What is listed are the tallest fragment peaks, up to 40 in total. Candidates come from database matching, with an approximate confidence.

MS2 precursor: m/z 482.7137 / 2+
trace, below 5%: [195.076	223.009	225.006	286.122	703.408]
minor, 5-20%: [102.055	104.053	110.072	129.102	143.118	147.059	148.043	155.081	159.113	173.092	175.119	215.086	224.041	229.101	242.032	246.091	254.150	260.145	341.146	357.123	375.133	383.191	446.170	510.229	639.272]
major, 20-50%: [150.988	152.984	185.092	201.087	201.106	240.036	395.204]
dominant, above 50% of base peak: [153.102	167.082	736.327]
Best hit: PMPEDGYR
How sure: 99%
Also possible: none found
Chemical formula: C41H61N11O14S
Calculated mass: 963.4120 Da
Intensity explained: 25%
Bonds covered: 5 of 7
Precursor neutral mass: 963.413 Da
Order not fixed by the main ion series: P1-M2, G6-Y7
Peak annotations:
m/z 736.327: y6
m/z 201.106: a2
m/z 395.204: y3
m/z 102.055: imm E
m/z 104.053: imm M
m/z 229.101: b2
m/z 175.119: y1
m/z 510.229: y4
m/z 639.272: y5

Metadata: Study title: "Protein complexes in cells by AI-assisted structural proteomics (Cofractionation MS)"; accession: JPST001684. Sample origin: Bacillus subtilis subsp. subtilis str. 168. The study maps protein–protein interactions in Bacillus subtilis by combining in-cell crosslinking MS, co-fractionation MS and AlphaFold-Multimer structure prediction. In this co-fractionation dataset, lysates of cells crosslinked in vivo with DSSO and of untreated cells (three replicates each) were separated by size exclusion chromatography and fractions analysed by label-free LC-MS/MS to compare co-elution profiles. The proteins were cleaved with trypsin. Recorded on Q Exactive.